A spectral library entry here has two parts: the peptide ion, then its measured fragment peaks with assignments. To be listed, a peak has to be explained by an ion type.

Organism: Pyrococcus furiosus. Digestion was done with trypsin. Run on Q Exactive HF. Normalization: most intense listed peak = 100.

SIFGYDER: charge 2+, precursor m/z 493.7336
120.081|54 (imm. F)
136.076|14 (imm. Y)
173.128|100 (a2)
175.119|18 (y1)
201.123|13 (b2)
304.162|45 (y2)
419.193|5 (y3)
639.274|24 (y5)
786.341|39 (y6)
How sure: confident, 99%

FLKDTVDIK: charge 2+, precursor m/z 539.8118
120.081|95 (imm. F)
129.103|100 (y1-18)
130.089|32 (y1-17)
147.113|47 (y1)
233.165|50 (a2)
242.187|11 (y2-18)
244.129|8 (b4-17^2+)
260.197|55 (y2)
316.149|3 (int(DTV))
357.215|3 (y3-18)
375.224|11 (y3)
401.223|4 (y7-17^2+)
409.733|4 (y7^2+)
431.177|13 (int(DTVD))
504.282|4 (b4)
575.342|7 (y5)
672.359|10 (y6-18)
690.367|22 (y6)
818.462|25 (y7)
How sure: confident, 99%